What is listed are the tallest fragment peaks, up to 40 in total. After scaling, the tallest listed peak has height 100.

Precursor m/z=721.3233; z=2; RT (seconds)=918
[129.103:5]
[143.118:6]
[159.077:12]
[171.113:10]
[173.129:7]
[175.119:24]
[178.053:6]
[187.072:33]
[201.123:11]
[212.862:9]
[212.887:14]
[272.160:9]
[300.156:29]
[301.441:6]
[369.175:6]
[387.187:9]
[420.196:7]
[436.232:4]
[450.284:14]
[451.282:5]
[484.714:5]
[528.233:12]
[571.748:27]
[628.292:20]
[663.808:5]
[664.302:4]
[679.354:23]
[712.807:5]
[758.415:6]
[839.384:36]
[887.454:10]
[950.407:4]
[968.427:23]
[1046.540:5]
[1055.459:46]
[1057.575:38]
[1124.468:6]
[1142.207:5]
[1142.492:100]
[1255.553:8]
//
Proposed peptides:
* DAISSEC[Carbamidomethyl]GGDFKR	50%
* DALSSEC[Carbamidomethyl]GGDFKR	50%
Precursor neutral mass: 1440.632 Da
Peaks accounted for (first sequence):
- 1142.492: y10
- 1055.459: y9
- 839.384: y7
- 187.072: b2
- 300.156: b3
- 571.748: y10^2
- 175.119: y1
- 679.354: y6
- 968.427: y8
- 628.292: y11^2
- 450.284: y3
- 528.233: y9^2
- 159.077: a2
- 201.123: int(IS)
- 387.187: b4
- 272.160: a3
- 420.196: y7^2
- 173.129: int(IS-CO)
- 369.175: b4-H2O
- 712.807: prec-NH3^2
- 663.808: y12^2
- 484.714: y8^2

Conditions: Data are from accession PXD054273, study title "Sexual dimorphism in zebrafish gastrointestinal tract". Species of origin: Danio rerio. Experimental condition: material: gastrointestinal tract. The peptides come from proteins digested with trypsin. Peptides were fragmented with HCD and the spectra were recorded on Q Exactive HF.